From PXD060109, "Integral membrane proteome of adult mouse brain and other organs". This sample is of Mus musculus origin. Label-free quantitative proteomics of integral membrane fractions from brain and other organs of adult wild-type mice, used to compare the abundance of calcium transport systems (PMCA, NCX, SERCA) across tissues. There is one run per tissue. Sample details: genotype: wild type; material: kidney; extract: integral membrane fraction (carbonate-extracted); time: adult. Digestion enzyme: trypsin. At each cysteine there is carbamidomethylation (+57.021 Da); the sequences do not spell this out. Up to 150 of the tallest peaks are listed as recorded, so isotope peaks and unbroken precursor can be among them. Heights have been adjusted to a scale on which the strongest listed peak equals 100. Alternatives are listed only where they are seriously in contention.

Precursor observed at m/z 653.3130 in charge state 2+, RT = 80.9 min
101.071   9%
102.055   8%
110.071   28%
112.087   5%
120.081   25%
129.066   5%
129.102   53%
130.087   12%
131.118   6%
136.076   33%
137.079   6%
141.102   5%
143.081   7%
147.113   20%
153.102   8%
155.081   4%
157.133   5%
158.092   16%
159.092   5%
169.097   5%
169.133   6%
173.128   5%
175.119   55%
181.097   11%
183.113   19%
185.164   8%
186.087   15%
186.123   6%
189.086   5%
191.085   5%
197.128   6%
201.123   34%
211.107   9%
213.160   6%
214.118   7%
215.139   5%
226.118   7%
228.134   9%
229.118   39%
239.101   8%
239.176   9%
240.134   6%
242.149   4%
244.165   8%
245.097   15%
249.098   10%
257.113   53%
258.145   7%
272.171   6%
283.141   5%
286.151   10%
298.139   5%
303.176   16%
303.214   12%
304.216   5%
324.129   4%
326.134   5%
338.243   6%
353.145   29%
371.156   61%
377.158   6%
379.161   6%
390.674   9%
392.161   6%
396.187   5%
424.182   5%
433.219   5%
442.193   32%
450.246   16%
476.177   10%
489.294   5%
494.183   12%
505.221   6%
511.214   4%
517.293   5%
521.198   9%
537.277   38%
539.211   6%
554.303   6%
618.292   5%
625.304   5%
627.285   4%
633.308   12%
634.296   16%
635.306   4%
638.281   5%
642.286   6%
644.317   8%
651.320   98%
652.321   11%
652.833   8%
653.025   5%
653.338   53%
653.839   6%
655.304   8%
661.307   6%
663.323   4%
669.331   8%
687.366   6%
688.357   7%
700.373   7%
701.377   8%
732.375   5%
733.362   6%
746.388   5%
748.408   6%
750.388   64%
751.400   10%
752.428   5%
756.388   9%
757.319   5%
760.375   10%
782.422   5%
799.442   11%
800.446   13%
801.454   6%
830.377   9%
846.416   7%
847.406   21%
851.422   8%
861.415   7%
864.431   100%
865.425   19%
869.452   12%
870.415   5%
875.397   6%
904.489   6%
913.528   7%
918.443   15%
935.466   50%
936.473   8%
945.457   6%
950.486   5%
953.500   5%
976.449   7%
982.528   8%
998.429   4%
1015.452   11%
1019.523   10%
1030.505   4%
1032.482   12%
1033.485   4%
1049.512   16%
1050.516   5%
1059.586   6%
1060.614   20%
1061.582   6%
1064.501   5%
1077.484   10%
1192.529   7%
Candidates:
* [Formyl]-DLNANVNSFQR - 0.85
Molecular formula: C54H84N18O20; Calculated monoisotopic mass: 1304.6109 Da; Precursor error: +0.4 ppm; Intensity explained: 49%; Bonds covered: 9 of 10; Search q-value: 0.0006; From protein: V-type proton ATPase 116 kDa subunit a 4 (Atp6v0a4, Q920R6); Position in protein: 39-49; Protein's organism: Mus musculus; Measured neutral mass: 1304.611 Da
Annotated peaks: 864.431 is y7, 651.320 is y5, 750.388 is y6, 371.156 is b3, 175.119 is y1, 257.113 is b2, 935.466 is y8, 229.118 is a2, 537.277 is y4, 442.193 is b4, 353.145 is b3-H2O, 120.081 is imm. F, 847.406 is y7-NH3, 450.246 is y3, 634.296 is y5-NH3, 1049.512 is y9, 303.176 is y2, 158.092 is y1-NH3, 186.087 is int. NA, 918.443 is y8-NH3, 1032.482 is y9-NH3, 633.308 is y5-H2O, 652.321 is y5 iso1, 286.151 is y2-NH3, 228.134 is int. LN, 101.071 is imm. Q, 239.101 is b2-H2O, 655.304 is b6, 936.473 is y8 iso1, 846.416 is y7-H2O, 214.118 is int. NV, 539.211 is b5-NH3, 733.362 is y6-NH3, 186.123 is int. NV-CO, 732.375 is y6-H2O, 112.087 is imm. R-NH3, 424.182 is b4-H2O, 1050.516 is y9 iso1, 638.281 is b6-NH3, 433.219 is y3-NH3, 1033.485 is y9-NH3 iso1